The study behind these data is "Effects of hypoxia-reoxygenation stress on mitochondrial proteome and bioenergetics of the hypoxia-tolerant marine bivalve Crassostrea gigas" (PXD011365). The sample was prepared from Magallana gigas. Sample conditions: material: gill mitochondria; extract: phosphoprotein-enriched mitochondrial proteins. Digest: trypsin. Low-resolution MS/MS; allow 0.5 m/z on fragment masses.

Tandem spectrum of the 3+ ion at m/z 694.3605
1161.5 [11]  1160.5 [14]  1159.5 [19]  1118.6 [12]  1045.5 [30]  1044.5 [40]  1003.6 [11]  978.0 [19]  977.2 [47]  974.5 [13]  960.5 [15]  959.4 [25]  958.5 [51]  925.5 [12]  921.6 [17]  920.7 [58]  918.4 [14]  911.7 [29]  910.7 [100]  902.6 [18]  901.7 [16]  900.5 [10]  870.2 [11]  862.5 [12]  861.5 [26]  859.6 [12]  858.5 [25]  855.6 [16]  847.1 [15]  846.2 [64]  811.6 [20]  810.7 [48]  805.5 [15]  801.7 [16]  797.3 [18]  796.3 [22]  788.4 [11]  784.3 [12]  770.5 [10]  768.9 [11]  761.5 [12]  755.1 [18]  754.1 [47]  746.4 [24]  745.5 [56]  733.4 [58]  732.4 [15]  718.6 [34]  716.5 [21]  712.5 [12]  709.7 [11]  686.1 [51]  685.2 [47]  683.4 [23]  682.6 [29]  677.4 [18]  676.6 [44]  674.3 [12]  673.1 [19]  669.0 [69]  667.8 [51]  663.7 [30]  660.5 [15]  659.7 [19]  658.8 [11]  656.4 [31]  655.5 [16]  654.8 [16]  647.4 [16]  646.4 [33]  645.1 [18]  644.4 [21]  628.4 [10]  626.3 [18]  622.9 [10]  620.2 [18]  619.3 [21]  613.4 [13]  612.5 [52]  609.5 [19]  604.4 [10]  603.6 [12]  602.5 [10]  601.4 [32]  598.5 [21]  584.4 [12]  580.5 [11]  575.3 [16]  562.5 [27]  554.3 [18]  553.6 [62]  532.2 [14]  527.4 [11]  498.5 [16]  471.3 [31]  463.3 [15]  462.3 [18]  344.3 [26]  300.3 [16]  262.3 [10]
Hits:
1. KLTEEEIDQHLVAIAEKD (confidence 0.99)
Calculated monoisotopic mass: 2080.0688 Da; Bond coverage: 16 of 17; Residues the ladder does not order: I7-D8
Peak labels: y2 262.3, y4 462.3, y5 575.3, y6 646.4, y7 745.5, y8 858.5, y9(2+) 498.5, y10(2+) 562.5, y12(2+) 676.6, y14(2+) 805.5, y15(2+) 870.2, y16(2+) 920.7, y17(2+) 977.2, b5 601.4, b8 958.5, b10(2+) 612.5, b11(2+) 669.0, b12(2+) 718.6, b13(2+) 754.1, b14(2+) 810.7, b15(2+) 846.2, b16(2+) 910.7, b17(2+) 974.5, b5 iso1 602.5, y6 iso1 647.4, y7 iso1 746.4, y8 iso1 859.6, b8 iso1 959.4